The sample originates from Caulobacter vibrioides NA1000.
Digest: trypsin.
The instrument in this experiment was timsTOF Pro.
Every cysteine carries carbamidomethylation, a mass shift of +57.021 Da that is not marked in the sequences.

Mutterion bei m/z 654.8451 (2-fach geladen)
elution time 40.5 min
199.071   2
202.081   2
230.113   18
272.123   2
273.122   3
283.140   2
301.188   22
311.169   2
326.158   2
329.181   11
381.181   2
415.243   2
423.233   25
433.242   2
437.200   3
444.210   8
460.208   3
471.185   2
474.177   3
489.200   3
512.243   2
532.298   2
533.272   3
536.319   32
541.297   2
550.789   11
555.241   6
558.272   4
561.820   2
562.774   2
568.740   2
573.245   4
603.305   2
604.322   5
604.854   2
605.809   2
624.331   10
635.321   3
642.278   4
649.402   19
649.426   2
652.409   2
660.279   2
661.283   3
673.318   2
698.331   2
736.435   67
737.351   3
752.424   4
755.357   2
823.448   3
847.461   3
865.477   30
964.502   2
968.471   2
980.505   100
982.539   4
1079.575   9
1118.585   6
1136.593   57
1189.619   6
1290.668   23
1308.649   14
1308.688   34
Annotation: 423.233 (y3+), 536.319 (y4+), 649.402 (y5+), 736.435 (y6+), 865.477 (y7+), 433.242 (y7++), 980.505 (y8+), 1079.575 (y9+), 1136.593 (y10+), 604.322 (y11++), 230.113 (b3+), 329.181 (b4+), 444.210 (b5+), 573.245 (b6+), 660.279 (b7+), 847.461 (y7-H2O+), 1118.585 (y10-H2O+), 1189.619 (y11-H2O+), 311.169 (b4-H2O+), 555.241 (b6-H2O+), 642.278 (b7-H2O+), 755.357 (b8-H2O+), 301.188 (a4+), 272.123 (int. GVD)
ID: TAGVDESILTFR
Conf.: 99%
PTMs: none; Elemental formula: C57H93N15O20; Theoretical neutral mass: 1307.6721 Da; Precursor error: +2.7 ppm; Share of listed intensity explained: 71%; Backbone bonds with an ion: 9 of 11; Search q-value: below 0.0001; Measured neutral mass: 1307.676 Da